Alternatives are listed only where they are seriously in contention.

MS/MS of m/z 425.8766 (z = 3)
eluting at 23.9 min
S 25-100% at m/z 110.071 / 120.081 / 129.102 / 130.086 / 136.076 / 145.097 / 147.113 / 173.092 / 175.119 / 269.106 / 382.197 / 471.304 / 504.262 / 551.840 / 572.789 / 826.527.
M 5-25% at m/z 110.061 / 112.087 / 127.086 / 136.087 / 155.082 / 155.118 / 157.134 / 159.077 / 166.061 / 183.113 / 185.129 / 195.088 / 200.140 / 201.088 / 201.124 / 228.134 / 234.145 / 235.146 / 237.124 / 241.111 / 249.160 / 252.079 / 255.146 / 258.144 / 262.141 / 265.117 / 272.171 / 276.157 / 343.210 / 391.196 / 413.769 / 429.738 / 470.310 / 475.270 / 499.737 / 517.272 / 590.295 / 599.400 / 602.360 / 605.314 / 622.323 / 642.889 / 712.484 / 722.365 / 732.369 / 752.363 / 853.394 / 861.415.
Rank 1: MHLREGEFEK
Match confidence: 99%
Modifications: none
Chemical formula: C55H86N16O17S
Precursor error: +0.2 ppm
Share of listed intensity explained: 43%
Neutral mass: 1274.608 Da
Fragment assignments: y1 = 147.113, y2 = 276.157, y8^2 = 504.262, y9^2 = 572.789, b2 = 269.106, b3 = 382.197, b7 = 853.394, y1-18 = 129.102, y1-17 = 130.086, y2-18 = 258.144, a2 = 241.111, Imm-H = 110.071, Imm-R-17 = 112.087, Imm-F = 120.081

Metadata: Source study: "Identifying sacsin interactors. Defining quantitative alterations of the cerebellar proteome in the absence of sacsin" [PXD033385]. The study's record names Homo sapiens and Mus musculus. Conditions of this sample: strain: C57BL/6; material: cerebellum; genotype: Sacs knockout; extract: whole tissue lysate (8 M urea); method: Orbitrap Exploris 480. Protein cleavage by trypsin. The spectra were recorded with HCD fragmentation.